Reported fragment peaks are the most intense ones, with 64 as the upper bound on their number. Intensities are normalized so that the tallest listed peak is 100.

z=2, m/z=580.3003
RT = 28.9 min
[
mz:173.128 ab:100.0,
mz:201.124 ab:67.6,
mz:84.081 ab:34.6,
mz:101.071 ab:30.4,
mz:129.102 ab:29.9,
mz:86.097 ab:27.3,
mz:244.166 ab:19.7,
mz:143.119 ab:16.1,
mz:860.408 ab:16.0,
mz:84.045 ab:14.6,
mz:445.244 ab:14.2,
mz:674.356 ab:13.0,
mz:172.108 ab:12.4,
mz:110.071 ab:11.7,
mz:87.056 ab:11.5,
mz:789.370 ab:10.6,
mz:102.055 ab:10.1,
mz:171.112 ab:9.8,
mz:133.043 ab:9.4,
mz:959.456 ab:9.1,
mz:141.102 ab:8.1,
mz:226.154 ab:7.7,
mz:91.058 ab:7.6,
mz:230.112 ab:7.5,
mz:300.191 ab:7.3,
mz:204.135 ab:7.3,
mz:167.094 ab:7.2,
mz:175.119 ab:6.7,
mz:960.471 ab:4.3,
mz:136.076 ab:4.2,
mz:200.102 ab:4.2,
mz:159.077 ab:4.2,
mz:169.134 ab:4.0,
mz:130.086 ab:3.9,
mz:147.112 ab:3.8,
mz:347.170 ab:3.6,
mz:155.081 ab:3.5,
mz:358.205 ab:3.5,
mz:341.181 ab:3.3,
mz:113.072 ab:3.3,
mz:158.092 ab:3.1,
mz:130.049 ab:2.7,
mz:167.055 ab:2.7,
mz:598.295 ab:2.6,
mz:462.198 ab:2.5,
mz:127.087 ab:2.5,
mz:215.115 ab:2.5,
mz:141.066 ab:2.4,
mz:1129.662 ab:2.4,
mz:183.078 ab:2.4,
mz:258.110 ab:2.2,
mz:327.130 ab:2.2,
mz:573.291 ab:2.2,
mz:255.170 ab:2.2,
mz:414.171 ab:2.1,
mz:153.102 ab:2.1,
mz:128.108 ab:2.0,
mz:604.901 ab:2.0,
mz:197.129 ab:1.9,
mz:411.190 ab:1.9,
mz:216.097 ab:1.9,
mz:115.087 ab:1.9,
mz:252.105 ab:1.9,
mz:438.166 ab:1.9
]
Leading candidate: SLVADTQSNPK - 99%
Molecular formula: C48H82N14O19 | Error: -1.7 ppm | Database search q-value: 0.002 | Organism: Trypanosoma brucei
Annotated peaks:
| m/z | ion |
|---|---|
| 147.11 | y1 |
| 244.17 | y2 |
| 358.21 | y3 |
| 445.24 | y4 |
| 573.29 | y5 |
| 674.36 | y6 |
| 789.37 | y7 |
| 860.41 | y8 |
| 201.12 | b2 |
| 300.19 | b3 |
| 129.10 | y1-H2O |
| 130.09 | y1-NH3 |
| 226.15 | y2-H2O |
| 341.18 | y3-NH3 |
| 173.13 | a2 |
| 143.12 | VA-CO internal |
| 171.11 | VA internal |
| 216.10 | QS internal |
| 230.11 | TQ internal |
| 84.05 | immonium Q-NH3 |
| 84.08 | immonium K-NH3 |
| 86.10 | immonium L/I |
| 87.06 | immonium N |
| 101.07 | immonium Q |

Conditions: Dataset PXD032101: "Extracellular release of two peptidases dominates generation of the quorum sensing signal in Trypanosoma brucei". Material from Trypanosoma brucei was analysed. Experimental condition: material: culture supernatant (released proteins); medium: Creek's Minimal Medium without serum; time: stumpy form; extract: acetone-precipitated protein, in-gel trypsin digest. The protein sample was treated with trypsin for digestion. Acquisition instrument: Q Exactive.